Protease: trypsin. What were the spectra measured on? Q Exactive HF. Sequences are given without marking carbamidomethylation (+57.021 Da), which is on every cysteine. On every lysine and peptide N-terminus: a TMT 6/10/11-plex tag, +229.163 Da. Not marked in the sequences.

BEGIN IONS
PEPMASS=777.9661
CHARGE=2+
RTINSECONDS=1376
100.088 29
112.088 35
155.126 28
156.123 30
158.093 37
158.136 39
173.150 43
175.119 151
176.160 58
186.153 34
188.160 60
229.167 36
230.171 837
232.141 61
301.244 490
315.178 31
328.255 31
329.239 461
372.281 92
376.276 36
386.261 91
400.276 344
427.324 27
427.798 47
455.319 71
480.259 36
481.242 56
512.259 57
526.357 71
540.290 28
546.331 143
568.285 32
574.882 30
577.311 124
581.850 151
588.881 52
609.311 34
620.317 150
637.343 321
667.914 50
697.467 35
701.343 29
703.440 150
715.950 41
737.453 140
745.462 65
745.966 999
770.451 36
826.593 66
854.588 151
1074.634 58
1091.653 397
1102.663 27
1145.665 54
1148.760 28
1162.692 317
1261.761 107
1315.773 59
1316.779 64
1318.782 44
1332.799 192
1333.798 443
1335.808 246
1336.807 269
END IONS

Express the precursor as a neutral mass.
Applying (m/z − 1.00728) × 2 yields 1553.918 Da.

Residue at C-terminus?
R, arginine.

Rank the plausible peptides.
VAPKPPQM[+15.9949]GR
Estimated confidence: high
Other candidates: none

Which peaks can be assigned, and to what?
imm(R-NH3) at 112.088 | y1-NH3 at 158.093 | y1 at 175.119 | cleaved tag at 230.171 | y2 at 232.141 | a1 at 301.244 | y3-CH4SO at 315.178 | b1 at 329.239 | a2 at 372.281 | b2 at 400.276 | int APK at 526.357 | y5-CH4SO at 540.290 | b7²⁺ at 588.881 | y6-CH4SO at 637.343 | y6 at 701.343 | precursor-CH4SO²⁺ at 745.966 | a4 at 826.593 | b4 at 854.588 | y8-CH4SO at 1091.653 | y9-CH4SO at 1162.692

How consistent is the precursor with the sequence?
From the calculated m/z, 777.9632, an error of +3.8 ppm follows.

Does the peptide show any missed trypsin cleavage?
It has none.